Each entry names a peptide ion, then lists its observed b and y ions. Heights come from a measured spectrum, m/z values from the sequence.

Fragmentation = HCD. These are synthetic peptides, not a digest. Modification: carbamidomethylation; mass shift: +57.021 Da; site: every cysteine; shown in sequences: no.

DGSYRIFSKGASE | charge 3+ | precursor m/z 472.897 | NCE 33
m/z=148.060, I=81 = y1
m/z=173.056, I=59 = b2
m/z=235.092, I=68 = y2
m/z=260.088, I=10 = b3
m/z=290.130, I=5 = b5(2+)
m/z=363.151, I=5 = y4
m/z=491.246, I=28 = y5
m/z=497.769, I=24 = y9(2+)
m/z=556.280, I=3 = b10(2+)
m/z=578.278, I=69 = y6
m/z=579.301, I=92 = y10(2+)
m/z=591.799, I=3 = b11(2+)
m/z=622.817, I=100 = y11(2+)
m/z=651.328, I=54 = y12(2+)
m/z=692.336, I=10 = b6
m/z=725.346, I=18 = y7
m/z=838.430, I=6 = y8
m/z=839.405, I=5 = b7
m/z=926.437, I=4 = b8
m/z=994.532, I=1 = y9

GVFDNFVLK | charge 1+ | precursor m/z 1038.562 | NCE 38
m/z=147.113, I=71 = y1
m/z=157.097, I=52 = b2
m/z=260.197, I=100 = y2
m/z=304.166, I=48 = b3
m/z=359.265, I=42 = y3
m/z=419.193, I=48 = b4
m/z=506.334, I=29 = y4
m/z=533.235, I=61 = b5
m/z=620.377, I=13 = y5
m/z=680.304, I=65 = b6
m/z=735.404, I=6 = y6
m/z=779.372, I=3 = b7

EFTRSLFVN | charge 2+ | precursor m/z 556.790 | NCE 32
m/z=133.061, I=100 = y1
m/z=232.129, I=21 = y2
m/z=367.695, I=4 = b6(2+)
m/z=534.267, I=6 = b4
m/z=621.299, I=6 = b5
m/z=734.383, I=32 = b6
m/z=836.462, I=14 = y7
m/z=881.452, I=99 = b7
m/z=980.520, I=41 = b8

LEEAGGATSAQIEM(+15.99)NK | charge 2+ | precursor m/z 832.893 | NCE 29
m/z=147.113, I=4 = y1
m/z=243.134, I=100 = b2
m/z=261.156, I=14 = y2
m/z=372.177, I=54 = b3
m/z=408.191, I=27 = y3
m/z=443.214, I=15 = b4
m/z=500.235, I=5 = b5
m/z=537.234, I=49 = y4
m/z=557.257, I=6 = b6
m/z=583.280, I=6 = y11(2+)
m/z=611.790, I=3 = y12(2+)
m/z=628.294, I=11 = b7
m/z=647.309, I=3 = y13(2+)
m/z=650.318, I=29 = y5
m/z=711.830, I=5 = y14(2+)
m/z=729.341, I=5 = b8
m/z=776.351, I=1 = y15(2+)
m/z=778.376, I=19 = y6
m/z=816.373, I=2 = b9
m/z=849.413, I=25 = y7
m/z=887.411, I=3 = b10
m/z=936.445, I=42 = y8
m/z=1015.469, I=4 = b11
m/z=1037.493, I=55 = y9
m/z=1108.530, I=18 = y10
m/z=1128.553, I=3 = b12
m/z=1165.552, I=26 = y11
m/z=1222.573, I=56 = y12
m/z=1257.596, I=1 = b13
m/z=1293.610, I=26 = y13
m/z=1404.631, I=4 = b14
m/z=1422.653, I=13 = y14

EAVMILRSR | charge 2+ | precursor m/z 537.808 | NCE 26
m/z=175.119, I=79 = y1
m/z=201.087, I=47 = b2
m/z=262.151, I=14 = y2
m/z=300.155, I=42 = b3
m/z=388.234, I=21 = y6(2+)
m/z=431.196, I=14 = b4
m/z=437.768, I=44 = y7(2+)
m/z=473.287, I=100 = y8(2+)
m/z=531.336, I=33 = y4
m/z=644.420, I=21 = y5
m/z=775.461, I=23 = y6
m/z=813.465, I=16 = b7

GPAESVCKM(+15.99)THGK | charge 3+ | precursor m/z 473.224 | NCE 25
m/z=155.081, I=19 = b2
m/z=204.134, I=3 = y2
m/z=226.119, I=7 = b3
m/z=355.161, I=3 = b4
m/z=439.205, I=6 = y7(2+)
m/z=488.739, I=3 = y8(2+)
m/z=532.255, I=22 = y9(2+)
m/z=589.276, I=2 = y5
m/z=596.776, I=25 = y10(2+)
m/z=632.295, I=100 = y11(2+)
m/z=680.821, I=2 = y12(2+)
m/z=877.402, I=1 = y7

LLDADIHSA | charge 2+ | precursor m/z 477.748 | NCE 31
m/z=177.087, I=3 = y2
m/z=227.175, I=26 = b2
m/z=314.146, I=89 = y3
m/z=342.202, I=10 = b3
m/z=427.230, I=25 = y4
m/z=528.266, I=4 = b5
m/z=542.257, I=13 = y5
m/z=613.294, I=20 = y6
m/z=728.321, I=100 = y7
m/z=841.405, I=36 = y8

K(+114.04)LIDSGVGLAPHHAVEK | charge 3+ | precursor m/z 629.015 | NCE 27
m/z=147.113, I=8 = y1
m/z=356.229, I=17 = b2
m/z=409.219, I=38 = y7(2+)
m/z=444.738, I=13 = y8(2+)
m/z=469.313, I=28 = b3
m/z=499.287, I=6 = b9(2+)
m/z=529.791, I=16 = y10(2+)
m/z=583.320, I=7 = y5
m/z=584.340, I=8 = b4
m/z=651.352, I=26 = y13(2+)
m/z=651.862, I=11 = b12(2+)
m/z=708.865, I=42 = y14(2+)
m/z=720.379, I=8 = y6
m/z=728.394, I=8 = b6
m/z=765.407, I=100 = y15(2+)
m/z=805.444, I=9 = b15(2+)
m/z=817.432, I=74 = y7
m/z=821.949, I=21 = y16(2+)
m/z=827.462, I=15 = b7
m/z=869.965, I=10 = b16(2+)
m/z=884.484, I=37 = b8
m/z=888.469, I=18 = y8
m/z=997.568, I=11 = b9
m/z=1058.574, I=15 = y10
m/z=1068.605, I=11 = b10

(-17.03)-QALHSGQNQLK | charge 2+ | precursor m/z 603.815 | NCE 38
m/z=147.113, I=62 = y1
m/z=183.076, I=5 = b2
m/z=260.197, I=38 = y2
m/z=296.160, I=3 = b3
m/z=353.169, I=8 = b7(2+)
m/z=388.255, I=8 = y3
m/z=410.191, I=26 = b8(2+)
m/z=433.219, I=100 = b4
m/z=456.238, I=38 = y8(2+)
m/z=474.220, I=10 = b9(2+)
m/z=502.298, I=13 = y4
m/z=520.251, I=41 = b5
m/z=530.762, I=1 = b10(2+)
m/z=577.273, I=29 = b6
m/z=630.357, I=3 = y5
m/z=687.378, I=31 = y6
m/z=705.331, I=60 = b7
m/z=774.410, I=78 = y7
m/z=819.374, I=59 = b8
m/z=911.469, I=13 = y8
m/z=947.433, I=43 = b9
m/z=1060.517, I=4 = b10

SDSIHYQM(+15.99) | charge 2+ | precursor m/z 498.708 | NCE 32
m/z=166.053, I=100 = y1
m/z=203.066, I=81 = b2
m/z=290.098, I=16 = b3
m/z=294.112, I=11 = y2
m/z=403.182, I=2 = b4
m/z=416.185, I=2 = b7(2+)
m/z=457.175, I=17 = y3
m/z=540.241, I=27 = b5
m/z=594.234, I=34 = y4
m/z=703.305, I=21 = b6
m/z=707.318, I=11 = y5
m/z=794.350, I=47 = y6
m/z=831.363, I=15 = b7
m/z=909.377, I=10 = y7

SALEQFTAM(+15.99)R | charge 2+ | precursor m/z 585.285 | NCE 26
m/z=159.076, I=24 = b2
m/z=175.119, I=9 = y1
m/z=272.160, I=43 = b3
m/z=321.157, I=2 = y5(2+)
m/z=322.154, I=7 = y2
m/z=385.187, I=11 = y6(2+)
m/z=393.191, I=22 = y3
m/z=401.203, I=27 = b4
m/z=449.708, I=7 = y7(2+)
m/z=494.239, I=52 = y4
m/z=506.250, I=37 = y8(2+)
m/z=529.262, I=11 = b5
m/z=541.769, I=2 = y9(2+)
m/z=641.308, I=82 = y5
m/z=676.330, I=7 = b6
m/z=769.366, I=100 = y6
m/z=777.378, I=2 = b7
m/z=898.409, I=79 = y7
m/z=995.450, I=1 = b9
m/z=1011.493, I=23 = y8